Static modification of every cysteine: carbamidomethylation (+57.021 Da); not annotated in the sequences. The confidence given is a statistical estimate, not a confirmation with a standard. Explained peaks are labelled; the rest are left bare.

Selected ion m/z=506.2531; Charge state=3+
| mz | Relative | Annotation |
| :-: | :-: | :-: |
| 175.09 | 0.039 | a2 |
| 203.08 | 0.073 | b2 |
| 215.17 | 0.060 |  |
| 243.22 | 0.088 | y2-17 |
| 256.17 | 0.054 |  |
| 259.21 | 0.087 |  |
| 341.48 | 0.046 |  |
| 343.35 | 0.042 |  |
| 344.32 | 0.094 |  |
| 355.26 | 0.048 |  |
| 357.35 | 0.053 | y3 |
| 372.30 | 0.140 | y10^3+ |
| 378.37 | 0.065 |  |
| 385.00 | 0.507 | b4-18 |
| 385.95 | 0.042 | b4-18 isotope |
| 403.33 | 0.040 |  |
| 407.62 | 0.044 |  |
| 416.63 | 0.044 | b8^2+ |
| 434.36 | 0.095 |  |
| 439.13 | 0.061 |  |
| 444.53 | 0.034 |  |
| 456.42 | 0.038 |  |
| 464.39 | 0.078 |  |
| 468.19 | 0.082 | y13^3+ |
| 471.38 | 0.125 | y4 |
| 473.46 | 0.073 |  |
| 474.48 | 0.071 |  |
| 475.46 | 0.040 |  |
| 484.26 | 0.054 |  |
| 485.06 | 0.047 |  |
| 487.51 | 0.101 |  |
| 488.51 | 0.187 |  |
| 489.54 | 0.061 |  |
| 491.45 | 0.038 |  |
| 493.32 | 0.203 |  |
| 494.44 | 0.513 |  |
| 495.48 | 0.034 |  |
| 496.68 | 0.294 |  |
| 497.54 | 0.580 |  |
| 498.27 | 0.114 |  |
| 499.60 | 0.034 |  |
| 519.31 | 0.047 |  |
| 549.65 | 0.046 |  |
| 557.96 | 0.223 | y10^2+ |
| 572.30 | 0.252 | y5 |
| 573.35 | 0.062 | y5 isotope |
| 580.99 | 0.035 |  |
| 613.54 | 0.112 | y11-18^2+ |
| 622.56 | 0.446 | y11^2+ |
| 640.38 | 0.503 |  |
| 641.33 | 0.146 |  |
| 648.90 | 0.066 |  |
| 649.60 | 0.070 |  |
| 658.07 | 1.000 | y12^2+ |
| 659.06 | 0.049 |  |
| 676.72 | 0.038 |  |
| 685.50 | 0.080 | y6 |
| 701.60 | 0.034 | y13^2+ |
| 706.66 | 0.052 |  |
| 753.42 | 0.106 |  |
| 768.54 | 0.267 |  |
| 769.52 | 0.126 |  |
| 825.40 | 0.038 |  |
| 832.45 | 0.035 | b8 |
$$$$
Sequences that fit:
  DSAEDKADLTNPIK (99%)
PTMs: none; Calculated monoisotopic mass: 1515.7417 Da; Error: -2.8 ppm; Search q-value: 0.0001; Order not shown by the fragments: D5-D8, P12-K14

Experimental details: Taxonomy: Magallana gigas. Experimental condition: material: gill mitochondria; extract: phosphoprotein-enriched mitochondrial proteins. Peptides were generated by digestion with trypsin. Fragment m/z values are accurate only to about 0.5.